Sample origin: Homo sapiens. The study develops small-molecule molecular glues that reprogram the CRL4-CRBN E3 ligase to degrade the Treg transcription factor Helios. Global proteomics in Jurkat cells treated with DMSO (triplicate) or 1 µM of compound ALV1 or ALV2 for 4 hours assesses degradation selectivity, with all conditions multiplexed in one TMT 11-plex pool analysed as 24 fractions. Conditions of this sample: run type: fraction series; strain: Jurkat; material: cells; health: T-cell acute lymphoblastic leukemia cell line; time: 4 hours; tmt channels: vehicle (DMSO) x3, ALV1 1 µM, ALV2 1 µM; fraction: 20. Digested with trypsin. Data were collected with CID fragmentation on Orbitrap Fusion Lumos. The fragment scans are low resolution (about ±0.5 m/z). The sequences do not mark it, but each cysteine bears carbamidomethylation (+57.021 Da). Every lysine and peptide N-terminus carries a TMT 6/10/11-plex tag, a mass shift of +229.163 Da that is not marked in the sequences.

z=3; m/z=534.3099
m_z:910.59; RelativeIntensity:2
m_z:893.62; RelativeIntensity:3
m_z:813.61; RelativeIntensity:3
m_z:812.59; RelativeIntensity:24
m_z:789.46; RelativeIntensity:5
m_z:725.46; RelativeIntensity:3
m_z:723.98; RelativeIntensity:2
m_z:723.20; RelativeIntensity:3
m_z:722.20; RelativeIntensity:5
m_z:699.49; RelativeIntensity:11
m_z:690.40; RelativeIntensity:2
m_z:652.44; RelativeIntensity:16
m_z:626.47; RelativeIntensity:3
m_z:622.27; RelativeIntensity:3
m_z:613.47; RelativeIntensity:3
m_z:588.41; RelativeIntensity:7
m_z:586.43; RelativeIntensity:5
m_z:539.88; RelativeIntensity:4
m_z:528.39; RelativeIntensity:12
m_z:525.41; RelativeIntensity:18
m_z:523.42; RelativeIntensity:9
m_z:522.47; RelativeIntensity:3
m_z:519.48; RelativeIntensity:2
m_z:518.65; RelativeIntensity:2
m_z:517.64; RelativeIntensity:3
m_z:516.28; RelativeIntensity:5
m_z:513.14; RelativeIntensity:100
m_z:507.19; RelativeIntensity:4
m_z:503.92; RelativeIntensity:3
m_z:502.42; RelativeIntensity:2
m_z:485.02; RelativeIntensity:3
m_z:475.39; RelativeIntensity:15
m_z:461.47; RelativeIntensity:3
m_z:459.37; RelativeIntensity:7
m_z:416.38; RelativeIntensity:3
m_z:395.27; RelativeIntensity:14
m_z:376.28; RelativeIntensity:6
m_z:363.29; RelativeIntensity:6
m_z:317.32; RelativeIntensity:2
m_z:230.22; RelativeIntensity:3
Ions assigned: [(376.28, "y1"), (395.27, "y4++"), (475.39, "b6++"), (523.42, "y2"), (528.39, "precursor-H2O+++"), (539.88, "b7++"), (586.43, "b3"), (652.44, "y3"), (699.49, "b4"), (789.46, "y4"), (812.59, "b5"), (813.61, "b5 M+1")]
Putative peptide: ELNILHEM(ox)K
Confidence in the match: 0.99
Elemental formula: C65[13C]8H123N15[15N]2O20S | Theoretical neutral mass: 1599.9060 Da | Precursor mass error: +1.2 ppm | Bond coverage: 6 of 8 | Protein: Integrin alpha-4 (ITGA4, P13612) | Residues: 290-298 | Taxon: Homo sapiens | Observed mass: 1599.908 Da